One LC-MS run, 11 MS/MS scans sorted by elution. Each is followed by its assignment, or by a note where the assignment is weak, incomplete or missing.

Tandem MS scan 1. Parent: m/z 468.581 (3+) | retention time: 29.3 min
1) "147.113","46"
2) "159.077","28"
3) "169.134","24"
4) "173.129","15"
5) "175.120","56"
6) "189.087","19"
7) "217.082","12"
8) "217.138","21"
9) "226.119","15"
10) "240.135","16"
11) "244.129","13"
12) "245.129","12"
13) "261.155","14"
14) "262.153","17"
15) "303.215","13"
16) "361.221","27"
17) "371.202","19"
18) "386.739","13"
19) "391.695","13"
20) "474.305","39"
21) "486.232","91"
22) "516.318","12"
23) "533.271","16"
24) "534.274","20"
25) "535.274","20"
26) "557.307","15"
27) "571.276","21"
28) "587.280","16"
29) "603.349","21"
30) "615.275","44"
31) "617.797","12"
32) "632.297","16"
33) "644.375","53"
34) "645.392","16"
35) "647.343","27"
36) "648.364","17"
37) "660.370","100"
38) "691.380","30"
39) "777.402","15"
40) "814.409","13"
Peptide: RVDDEKGELVSR isolated at M+1 (prob. 0.99)
Calculated mass: 1401.7212 Da
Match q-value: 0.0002
Fragment assignments:
1) "147.113","46" "?"
2) "159.077","28" "?"
3) "169.134","24" "?"
4) "173.129","15" "?"
5) "175.120","56" "y1"
6) "189.087","19" "?"
7) "217.082","12" "?"
8) "217.138","21" "?"
9) "226.119","15" "?"
10) "240.135","16" "?"
11) "244.129","13" "?"
12) "245.129","12" "y2-NH3"
13) "261.155","14" "?"
14) "262.153","17" "y2"
15) "303.215","13" "?"
16) "361.221","27" "y3"
17) "371.202","19" "b3"
18) "386.739","13" "?"
19) "391.695","13" "b7-H2O^2+"
20) "474.305","39" "y4"
21) "486.232","91" "b4"
22) "516.318","12" "?"
23) "533.271","16" "?"
24) "534.274","20" "?"
25) "535.274","20" "?"
26) "557.307","15" "?"
27) "571.276","21" "?"
28) "587.280","16" "a5"
29) "603.349","21" "y5"
30) "615.275","44" "b5"
31) "617.797","12" "?"
32) "632.297","16" "?"
33) "644.375","53" "?"
34) "645.392","16" "?"
35) "647.343","27" "?"
36) "648.364","17" "?"
37) "660.370","100" "y6"
38) "691.380","30" "?"
39) "777.402","15" "?"
40) "814.409","13" "?"

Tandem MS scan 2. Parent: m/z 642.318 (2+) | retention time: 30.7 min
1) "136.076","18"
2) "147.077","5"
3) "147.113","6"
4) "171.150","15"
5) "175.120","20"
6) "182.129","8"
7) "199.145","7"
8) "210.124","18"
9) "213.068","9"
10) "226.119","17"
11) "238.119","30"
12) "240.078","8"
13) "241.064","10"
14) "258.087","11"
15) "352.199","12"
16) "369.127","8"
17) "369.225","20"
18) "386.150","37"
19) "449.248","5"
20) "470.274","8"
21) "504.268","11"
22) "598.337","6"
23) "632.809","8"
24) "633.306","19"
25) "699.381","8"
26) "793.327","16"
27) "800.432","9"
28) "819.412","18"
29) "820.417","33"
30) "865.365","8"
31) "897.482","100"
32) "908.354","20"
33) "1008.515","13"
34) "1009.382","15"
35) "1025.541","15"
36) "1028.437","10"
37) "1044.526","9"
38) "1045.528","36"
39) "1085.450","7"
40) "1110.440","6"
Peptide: C[Carbamidomethyl]PQPTTQTPPR isolated at M+1 (prob. 0.99)
Calculated mass: 1281.6136 Da
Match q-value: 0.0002
Fragment assignments:
1) "136.076","18" "?"
2) "147.077","5" "?"
3) "147.113","6" "?"
4) "171.150","15" "?"
5) "175.120","20" "y1"
6) "182.129","8" "?"
7) "199.145","7" "?"
8) "210.124","18" "?"
9) "213.068","9" "?"
10) "226.119","17" "internal PQ"
11) "238.119","30" "?"
12) "240.078","8" "b2-H2O"
13) "241.064","10" "?"
14) "258.087","11" "?"
15) "352.199","12" "y3-NH3"
16) "369.127","8" "b3-NH3"
17) "369.225","20" "y3"
18) "386.150","37" "b3"
19) "449.248","5" "y8^2+"
20) "470.274","8" "y4"
21) "504.268","11" "y9-H2O^2+"
22) "598.337","6" "y5"
23) "632.809","8" "p-H2O^2+"
24) "633.306","19" "p-NH3^2+"
25) "699.381","8" "y6"
26) "793.327","16" "?"
27) "800.432","9" "y7"
28) "819.412","18" "?"
29) "820.417","33" "?"
30) "865.365","8" "?"
31) "897.482","100" "y8"
32) "908.354","20" "?"
33) "1008.515","13" "y9-NH3"
34) "1009.382","15" "?"
35) "1025.541","15" "y9"
36) "1028.437","10" "?"
37) "1044.526","9" "?"
38) "1045.528","36" "?"
39) "1085.450","7" "?"
40) "1110.440","6" "?"

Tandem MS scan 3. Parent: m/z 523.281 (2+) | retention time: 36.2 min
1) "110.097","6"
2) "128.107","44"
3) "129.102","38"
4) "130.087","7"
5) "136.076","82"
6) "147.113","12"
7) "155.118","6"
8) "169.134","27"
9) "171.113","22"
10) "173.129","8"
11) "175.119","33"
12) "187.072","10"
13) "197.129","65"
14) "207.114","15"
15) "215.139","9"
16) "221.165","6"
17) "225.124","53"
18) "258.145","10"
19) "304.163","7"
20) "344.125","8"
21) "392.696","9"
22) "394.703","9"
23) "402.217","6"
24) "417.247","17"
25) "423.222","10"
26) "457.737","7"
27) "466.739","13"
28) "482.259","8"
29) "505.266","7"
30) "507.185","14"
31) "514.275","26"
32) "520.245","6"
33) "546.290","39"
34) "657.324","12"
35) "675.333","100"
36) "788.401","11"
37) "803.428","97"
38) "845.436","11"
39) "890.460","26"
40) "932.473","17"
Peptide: [Acetyl]-LSKEEIER (prob. 0.65)
Fragment assignments:
1) "110.097","6" "?"
2) "128.107","44" "a1"
3) "129.102","38" "?"
4) "130.087","7" "?"
5) "136.076","82" "?"
6) "147.113","12" "?"
7) "155.118","6" "?"
8) "169.134","27" "?"
9) "171.113","22" "?"
10) "173.129","8" "?"
11) "175.119","33" "y1"
12) "187.072","10" "?"
13) "197.129","65" "?"
14) "207.114","15" "?"
15) "215.139","9" "a2"
16) "221.165","6" "?"
17) "225.124","53" "b2-H2O"
18) "258.145","10" "internal KE"
19) "304.163","7" "y2"
20) "344.125","8" "?"
21) "392.696","9" "?"
22) "394.703","9" "?"
23) "402.217","6" "y6^2+"
24) "417.247","17" "y3"
25) "423.222","10" "?"
26) "457.737","7" "?"
27) "466.739","13" "?"
28) "482.259","8" "b4-H2O"
29) "505.266","7" "?"
30) "507.185","14" "?"
31) "514.275","26" "p-H2O^2+"
32) "520.245","6" "?"
33) "546.290","39" "y4"
34) "657.324","12" "y5-H2O"
35) "675.333","100" "y5"
36) "788.401","11" "?"
37) "803.428","97" "y6"
38) "845.436","11" "?"
39) "890.460","26" "y7"
40) "932.473","17" "?"

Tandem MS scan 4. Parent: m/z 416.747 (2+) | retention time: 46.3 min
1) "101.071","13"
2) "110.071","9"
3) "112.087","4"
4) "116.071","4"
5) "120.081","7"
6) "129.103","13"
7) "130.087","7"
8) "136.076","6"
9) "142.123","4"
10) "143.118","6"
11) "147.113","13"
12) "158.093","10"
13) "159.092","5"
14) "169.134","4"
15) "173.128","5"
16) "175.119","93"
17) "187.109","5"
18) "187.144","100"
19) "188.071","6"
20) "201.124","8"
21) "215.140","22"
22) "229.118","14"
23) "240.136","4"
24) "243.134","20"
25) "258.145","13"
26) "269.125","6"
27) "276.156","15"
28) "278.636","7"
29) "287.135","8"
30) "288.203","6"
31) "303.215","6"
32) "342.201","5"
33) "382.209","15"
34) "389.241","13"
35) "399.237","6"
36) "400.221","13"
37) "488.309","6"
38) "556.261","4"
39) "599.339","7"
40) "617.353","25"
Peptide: TIEVIEK isolated at M+1 (prob. 0.99)
Calculated mass: 830.4749 Da
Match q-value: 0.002
Protein: Prefoldin subunit 3 (732997, Q1HPR2)
Protein positions: 77-83
Fragment assignments:
1) "101.071","13" "?"
2) "110.071","9" "?"
3) "112.087","4" "?"
4) "116.071","4" "?"
5) "120.081","7" "?"
6) "129.103","13" "y1-H2O"
7) "130.087","7" "y1-NH3"
8) "136.076","6" "?"
9) "142.123","4" "?"
10) "143.118","6" "?"
11) "147.113","13" "y1"
12) "158.093","10" "?"
13) "159.092","5" "?"
14) "169.134","4" "?"
15) "173.128","5" "?"
16) "175.119","93" "?"
17) "187.109","5" "?"
18) "187.144","100" "a2"
19) "188.071","6" "?"
20) "201.124","8" "internal EV-CO"
21) "215.140","22" "b2"
22) "229.118","14" "internal EV"
23) "240.136","4" "?"
24) "243.134","20" "internal IE"
25) "258.145","13" "y2-H2O"
26) "269.125","6" "?"
27) "276.156","15" "y2"
28) "278.636","7" "?"
29) "287.135","8" "?"
30) "288.203","6" "?"
31) "303.215","6" "?"
32) "342.201","5" "internal IEV"
33) "382.209","15" "?"
34) "389.241","13" "y3"
35) "399.237","6" "?"
36) "400.221","13" "?"
37) "488.309","6" "y4"
38) "556.261","4" "?"
39) "599.339","7" "y5-H2O"
40) "617.353","25" "y5"

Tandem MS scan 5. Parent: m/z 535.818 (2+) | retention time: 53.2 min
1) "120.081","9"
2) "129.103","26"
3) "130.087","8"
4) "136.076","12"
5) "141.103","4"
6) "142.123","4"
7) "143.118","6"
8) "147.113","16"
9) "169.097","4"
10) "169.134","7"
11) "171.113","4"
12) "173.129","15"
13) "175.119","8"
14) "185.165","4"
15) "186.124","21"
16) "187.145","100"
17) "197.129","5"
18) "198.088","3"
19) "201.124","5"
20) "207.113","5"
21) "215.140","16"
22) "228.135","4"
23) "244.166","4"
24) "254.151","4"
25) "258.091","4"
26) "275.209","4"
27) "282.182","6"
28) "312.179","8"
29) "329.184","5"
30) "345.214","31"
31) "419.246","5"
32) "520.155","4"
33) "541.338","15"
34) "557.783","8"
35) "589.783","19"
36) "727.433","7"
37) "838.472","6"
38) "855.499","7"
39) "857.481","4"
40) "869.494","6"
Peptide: TIQSVPVPTK isolated at M+1 (prob. 0.99)
Calculated mass: 1068.6179 Da
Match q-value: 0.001
Protein: DUF7802 domain-containing protein (A0A8R2AVK2)
Protein positions: 397-406
Fragment assignments:
1) "120.081","9" "?"
2) "129.103","26" "y1-H2O"
3) "130.087","8" "y1-NH3"
4) "136.076","12" "?"
5) "141.103","4" "?"
6) "142.123","4" "?"
7) "143.118","6" "?"
8) "147.113","16" "y1"
9) "169.097","4" "?"
10) "169.134","7" "?"
11) "171.113","4" "?"
12) "173.129","15" "?"
13) "175.119","8" "?"
14) "185.165","4" "?"
15) "186.124","21" "?"
16) "187.145","100" "a2"
17) "197.129","5" "b2-H2O"
18) "198.088","3" "?"
19) "201.124","5" "?"
20) "207.113","5" "?"
21) "215.140","16" "b2"
22) "228.135","4" "?"
23) "244.166","4" "?"
24) "254.151","4" "?"
25) "258.091","4" "?"
26) "275.209","4" "?"
27) "282.182","6" "?"
28) "312.179","8" "?"
29) "329.184","5" "internal IQS"
30) "345.214","31" "y3"
31) "419.246","5" "y8-H2O^2+"
32) "520.155","4" "?"
33) "541.338","15" "y5"
34) "557.783","8" "?"
35) "589.783","19" "?"
36) "727.433","7" "y7"
37) "838.472","6" "y8-NH3"
38) "855.499","7" "y8"
39) "857.481","4" "?"
40) "869.494","6" "?"

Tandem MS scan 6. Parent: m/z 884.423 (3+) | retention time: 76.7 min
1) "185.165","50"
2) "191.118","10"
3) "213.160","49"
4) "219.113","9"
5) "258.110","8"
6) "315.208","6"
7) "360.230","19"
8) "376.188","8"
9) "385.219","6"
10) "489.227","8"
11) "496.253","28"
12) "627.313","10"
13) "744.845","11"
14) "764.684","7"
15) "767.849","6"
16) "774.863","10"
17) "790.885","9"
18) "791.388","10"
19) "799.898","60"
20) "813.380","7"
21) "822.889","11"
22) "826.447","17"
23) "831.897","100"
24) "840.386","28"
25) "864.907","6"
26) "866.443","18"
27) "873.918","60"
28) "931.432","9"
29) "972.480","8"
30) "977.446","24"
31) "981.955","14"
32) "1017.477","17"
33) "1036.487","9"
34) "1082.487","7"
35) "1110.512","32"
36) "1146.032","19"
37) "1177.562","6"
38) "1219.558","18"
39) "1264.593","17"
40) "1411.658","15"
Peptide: VLFAGEATDPTHFSTVHGATDTGYR isolated at M+1 (prob. 0.99)
Calculated mass: 2649.2459 Da
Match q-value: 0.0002
Fragment assignments:
1) "185.165","50" "a2"
2) "191.118","10" "internal FA-CO"
3) "213.160","49" "b2"
4) "219.113","9" "internal FA"
5) "258.110","8" "internal AGE"
6) "315.208","6" "?"
7) "360.230","19" "b3"
8) "376.188","8" "?"
9) "385.219","6" "?"
10) "489.227","8" "y9^2+"
11) "496.253","28" "y4"
12) "627.313","10" "?"
13) "744.845","11" "?"
14) "764.684","7" "?"
15) "767.849","6" "?"
16) "774.863","10" "y14^2+"
17) "790.885","9" "?"
18) "791.388","10" "?"
19) "799.898","60" "?"
20) "813.380","7" "y23^3+"
21) "822.889","11" "?"
22) "826.447","17" "?"
23) "831.897","100" "?"
24) "840.386","28" "y8"
25) "864.907","6" "y16-H2O^2+"
26) "866.443","18" "?"
27) "873.918","60" "y16^2+"
28) "931.432","9" "y17^2+"
29) "972.480","8" "?"
30) "977.446","24" "y9"
31) "981.955","14" "y18^2+"
32) "1017.477","17" "y19^2+"
33) "1036.487","9" "?"
34) "1082.487","7" "?"
35) "1110.512","32" "y21^2+"
36) "1146.032","19" "y22^2+"
37) "1177.562","6" "y11"
38) "1219.558","18" "y23^2+"
39) "1264.593","17" "y12"
40) "1411.658","15" "y13"

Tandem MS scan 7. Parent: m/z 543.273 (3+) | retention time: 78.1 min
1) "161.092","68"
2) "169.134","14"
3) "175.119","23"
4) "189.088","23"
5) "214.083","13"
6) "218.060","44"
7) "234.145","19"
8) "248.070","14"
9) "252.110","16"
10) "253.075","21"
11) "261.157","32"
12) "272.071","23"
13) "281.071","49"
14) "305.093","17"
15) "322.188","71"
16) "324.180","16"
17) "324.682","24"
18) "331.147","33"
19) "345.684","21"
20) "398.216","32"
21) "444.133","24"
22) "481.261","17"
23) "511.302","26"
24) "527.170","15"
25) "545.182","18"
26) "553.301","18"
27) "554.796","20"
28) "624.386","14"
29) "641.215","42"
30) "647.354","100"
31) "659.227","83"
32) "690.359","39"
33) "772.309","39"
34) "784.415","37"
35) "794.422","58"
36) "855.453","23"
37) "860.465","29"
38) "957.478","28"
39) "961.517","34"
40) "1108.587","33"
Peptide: TSC[Carbamidomethyl]GIFTGIHATFSK isolated at M+1 (prob. 0.99)
Calculated mass: 1625.7872 Da
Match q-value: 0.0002
Fragment assignments:
1) "161.092","68" "a2"
2) "169.134","14" "?"
3) "175.119","23" "?"
4) "189.088","23" "b2"
5) "214.083","13" "?"
6) "218.060","44" "?"
7) "234.145","19" "y2"
8) "248.070","14" "?"
9) "252.110","16" "?"
10) "253.075","21" "?"
11) "261.157","32" "?"
12) "272.071","23" "?"
13) "281.071","49" "?"
14) "305.093","17" "internal SC[Carbamidomethyl]G"
15) "322.188","71" "internal IHA"
16) "324.180","16" "?"
17) "324.682","24" "?"
18) "331.147","33" "internal C[Carbamidomethyl]GI"
19) "345.684","21" "y6^2+"
20) "398.216","32" "?"
21) "444.133","24" "?"
22) "481.261","17" "y9^2+"
23) "511.302","26" "?"
24) "527.170","15" "?"
25) "545.182","18" "?"
26) "553.301","18" "y5"
27) "554.796","20" "y10^2+"
28) "624.386","14" "?"
29) "641.215","42" "?"
30) "647.354","100" "?"
31) "659.227","83" "?"
32) "690.359","39" "y6"
33) "772.309","39" "?"
34) "784.415","37" "?"
35) "794.422","58" "?"
36) "855.453","23" "?"
37) "860.465","29" "y8"
38) "957.478","28" "?"
39) "961.517","34" "y9"
40) "1108.587","33" "y10"

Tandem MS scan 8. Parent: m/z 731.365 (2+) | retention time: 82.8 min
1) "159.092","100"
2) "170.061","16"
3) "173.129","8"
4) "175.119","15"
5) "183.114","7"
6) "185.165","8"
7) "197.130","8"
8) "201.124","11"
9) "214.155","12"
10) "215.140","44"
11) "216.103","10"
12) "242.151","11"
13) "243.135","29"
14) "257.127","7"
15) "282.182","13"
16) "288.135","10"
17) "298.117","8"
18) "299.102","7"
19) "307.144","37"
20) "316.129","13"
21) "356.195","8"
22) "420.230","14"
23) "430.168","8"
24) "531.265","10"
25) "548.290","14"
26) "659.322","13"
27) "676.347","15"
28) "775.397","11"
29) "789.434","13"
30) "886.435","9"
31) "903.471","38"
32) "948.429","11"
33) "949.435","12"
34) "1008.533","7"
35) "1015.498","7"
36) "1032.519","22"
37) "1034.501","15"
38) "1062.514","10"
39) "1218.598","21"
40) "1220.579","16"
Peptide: IEWENLQQIC[Carbamidomethyl]K isolated at M+1 (prob. 0.99)
Calculated mass: 1459.7129 Da
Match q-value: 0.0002
Fragment assignments:
1) "159.092","100" "W immonium"
2) "170.061","16" "?"
3) "173.129","8" "?"
4) "175.119","15" "?"
5) "183.114","7" "?"
6) "185.165","8" "?"
7) "197.130","8" "?"
8) "201.124","11" "?"
9) "214.155","12" "internal LQ-CO"
10) "215.140","44" "a2"
11) "216.103","10" "?"
12) "242.151","11" "internal LQ"
13) "243.135","29" "b2"
14) "257.127","7" "internal QQ"
15) "282.182","13" "?"
16) "288.135","10" "internal EW-CO"
17) "298.117","8" "?"
18) "299.102","7" "?"
19) "307.144","37" "y2"
20) "316.129","13" "internal EW"
21) "356.195","8" "internal NLQ"
22) "420.230","14" "y3"
23) "430.168","8" "?"
24) "531.265","10" "y4-NH3"
25) "548.290","14" "y4"
26) "659.322","13" "y5-NH3"
27) "676.347","15" "y5"
28) "775.397","11" "?"
29) "789.434","13" "y6"
30) "886.435","9" "?"
31) "903.471","38" "y7"
32) "948.429","11" "?"
33) "949.435","12" "?"
34) "1008.533","7" "?"
35) "1015.498","7" "y8-NH3"
36) "1032.519","22" "y8"
37) "1034.501","15" "?"
38) "1062.514","10" "?"
39) "1218.598","21" "y9"
40) "1220.579","16" "?"

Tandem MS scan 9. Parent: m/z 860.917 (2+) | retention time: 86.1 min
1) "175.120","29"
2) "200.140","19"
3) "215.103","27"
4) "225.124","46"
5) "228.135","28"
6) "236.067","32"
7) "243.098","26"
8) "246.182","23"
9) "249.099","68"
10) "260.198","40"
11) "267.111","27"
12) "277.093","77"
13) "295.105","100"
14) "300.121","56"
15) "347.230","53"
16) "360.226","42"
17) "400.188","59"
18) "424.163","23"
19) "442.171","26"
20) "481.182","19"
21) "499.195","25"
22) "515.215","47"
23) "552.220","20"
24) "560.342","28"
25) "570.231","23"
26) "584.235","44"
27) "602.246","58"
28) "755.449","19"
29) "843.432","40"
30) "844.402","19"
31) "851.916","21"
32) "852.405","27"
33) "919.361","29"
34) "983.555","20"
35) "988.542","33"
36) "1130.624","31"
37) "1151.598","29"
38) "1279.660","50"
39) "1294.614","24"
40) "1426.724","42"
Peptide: [Acetyl]-DHFGAYGEIESINVK (prob. 0.60)
Fragment assignments:
1) "175.120","29" "?"
2) "200.140","19" "internal IN-CO"
3) "215.103","27" "?"
4) "225.124","46" "?"
5) "228.135","28" "internal IN"
6) "236.067","32" "?"
7) "243.098","26" "?"
8) "246.182","23" "y2"
9) "249.099","68" "?"
10) "260.198","40" "?"
11) "267.111","27" "a2"
12) "277.093","77" "b2-H2O"
13) "295.105","100" "b2"
14) "300.121","56" "?"
15) "347.230","53" "?"
16) "360.226","42" "y3"
17) "400.188","59" "?"
18) "424.163","23" "b3-H2O"
19) "442.171","26" "b3"
20) "481.182","19" "b4-H2O"
21) "499.195","25" "b4"
22) "515.215","47" "?"
23) "552.220","20" "b5-H2O"
24) "560.342","28" "y5"
25) "570.231","23" "b5"
26) "584.235","44" "?"
27) "602.246","58" "?"
28) "755.449","19" "?"
29) "843.432","40" "?"
30) "844.402","19" "?"
31) "851.916","21" "p-H2O^2+"
32) "852.405","27" "p-NH3^2+"
33) "919.361","29" "b8"
34) "983.555","20" "?"
35) "988.542","33" "y9"
36) "1130.624","31" "?"
37) "1151.598","29" "y10"
38) "1279.660","50" "y12"
39) "1294.614","24" "?"
40) "1426.724","42" "y13"

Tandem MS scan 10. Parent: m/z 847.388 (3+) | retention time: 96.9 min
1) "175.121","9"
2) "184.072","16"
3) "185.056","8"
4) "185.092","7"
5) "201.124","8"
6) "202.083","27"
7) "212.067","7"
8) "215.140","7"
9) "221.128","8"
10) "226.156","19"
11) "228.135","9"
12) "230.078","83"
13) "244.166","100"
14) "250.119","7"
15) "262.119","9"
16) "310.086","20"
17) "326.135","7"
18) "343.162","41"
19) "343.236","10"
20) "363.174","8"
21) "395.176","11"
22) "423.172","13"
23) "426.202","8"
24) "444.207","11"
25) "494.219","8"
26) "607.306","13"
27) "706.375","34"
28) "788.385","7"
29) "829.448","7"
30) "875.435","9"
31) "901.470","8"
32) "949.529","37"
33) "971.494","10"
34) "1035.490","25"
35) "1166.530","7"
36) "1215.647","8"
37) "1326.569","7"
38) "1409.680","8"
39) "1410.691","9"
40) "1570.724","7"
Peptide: NDLTTFNYC[Carbamidomethyl]GC[Carbamidomethyl]GWPQHMLVPK isolated at M+2 (prob. 0.90)
Calculated mass: 2537.1290 Da
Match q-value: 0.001
Protein: tyrosinase (Q9BLG6)
Protein positions: 575-595
Fragment assignments:
1) "175.121","9" "?"
2) "184.072","16" "?"
3) "185.056","8" "?"
4) "185.092","7" "?"
5) "201.124","8" "?"
6) "202.083","27" "a2"
7) "212.067","7" "b2-H2O"
8) "215.140","7" "internal LT"
9) "221.128","8" "?"
10) "226.156","19" "y2-H2O"
11) "228.135","9" "?"
12) "230.078","83" "b2"
13) "244.166","100" "y2"
14) "250.119","7" "?"
15) "262.119","9" "internal FN"
16) "310.086","20" "?"
17) "326.135","7" "b3-NH3"
18) "343.162","41" "b3"
19) "343.236","10" "y3"
20) "363.174","8" "?"
21) "395.176","11" "?"
22) "423.172","13" "?"
23) "426.202","8" "b4-H2O"
24) "444.207","11" "b4"
25) "494.219","8" "internal PQHM"
26) "607.306","13" "internal PQHML"
27) "706.375","34" "internal PQHMLV"
28) "788.385","7" "?"
29) "829.448","7" "?"
30) "875.435","9" "?"
31) "901.470","8" "?"
32) "949.529","37" "y8"
33) "971.494","10" "?"
34) "1035.490","25" "?"
35) "1166.530","7" "?"
36) "1215.647","8" "?"
37) "1326.569","7" "?"
38) "1409.680","8" "y12"
39) "1410.691","9" "y12 isotope"
40) "1570.724","7" "?"

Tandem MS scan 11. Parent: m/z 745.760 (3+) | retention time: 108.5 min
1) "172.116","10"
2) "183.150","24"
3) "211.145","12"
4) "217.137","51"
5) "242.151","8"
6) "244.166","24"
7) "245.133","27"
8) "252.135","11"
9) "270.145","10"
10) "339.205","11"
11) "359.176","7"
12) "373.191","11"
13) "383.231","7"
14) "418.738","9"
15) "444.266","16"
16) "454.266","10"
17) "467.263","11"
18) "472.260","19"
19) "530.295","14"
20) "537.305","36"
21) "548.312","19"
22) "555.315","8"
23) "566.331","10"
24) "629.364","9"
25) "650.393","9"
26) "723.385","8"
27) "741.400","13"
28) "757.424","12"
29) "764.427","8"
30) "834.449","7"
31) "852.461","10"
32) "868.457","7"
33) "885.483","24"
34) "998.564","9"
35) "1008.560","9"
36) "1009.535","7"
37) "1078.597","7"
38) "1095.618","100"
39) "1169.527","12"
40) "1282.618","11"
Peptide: MLAGVPATLATIPIQQVNTAPK isolated at M+1 (prob. 0.99)
Calculated mass: 2233.2504 Da
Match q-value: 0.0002
Fragment assignments:
1) "172.116","10" "?"
2) "183.150","24" "internal IP-CO"
3) "211.145","12" "internal IP"
4) "217.137","51" "a2"
5) "242.151","8" "internal IQ"
6) "244.166","24" "y2"
7) "245.133","27" "b2"
8) "252.135","11" "internal PAT-H2O"
9) "270.145","10" "internal PAT"
10) "339.205","11" "internal PIQ"
11) "359.176","7" "?"
12) "373.191","11" "b4"
13) "383.231","7" "internal PATL"
14) "418.738","9" "?"
15) "444.266","16" "a5"
16) "454.266","10" "internal PATLA"
17) "467.263","11" "internal PIQQ"
18) "472.260","19" "b5"
19) "530.295","14" "y5"
20) "537.305","36" "?"
21) "548.312","19" "y10^2+"
22) "555.315","8" "internal PATLAT"
23) "566.331","10" "internal PIQQV"
24) "629.364","9" "y6"
25) "650.393","9" "?"
26) "723.385","8" "b8-H2O"
27) "741.400","13" "b8"
28) "757.424","12" "y7"
29) "764.427","8" "?"
30) "834.449","7" "?"
31) "852.461","10" "?"
32) "868.457","7" "y8-NH3"
33) "885.483","24" "y8"
34) "998.564","9" "y9"
35) "1008.560","9" "b11-H2O"
36) "1009.535","7" "?"
37) "1078.597","7" "y10-NH3"
38) "1095.618","100" "y10"
39) "1169.527","12" "?"
40) "1282.618","11" "?"

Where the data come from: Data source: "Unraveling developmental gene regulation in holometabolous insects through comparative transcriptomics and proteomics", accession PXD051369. Sample: Bombyx mori. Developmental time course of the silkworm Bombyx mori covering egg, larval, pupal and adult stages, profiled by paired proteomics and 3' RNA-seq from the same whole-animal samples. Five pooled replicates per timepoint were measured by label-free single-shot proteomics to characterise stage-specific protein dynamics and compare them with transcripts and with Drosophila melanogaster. Peptides were generated by digestion with trypsin. Spectra from Orbitrap Exploris 480, fragmentation method HCD.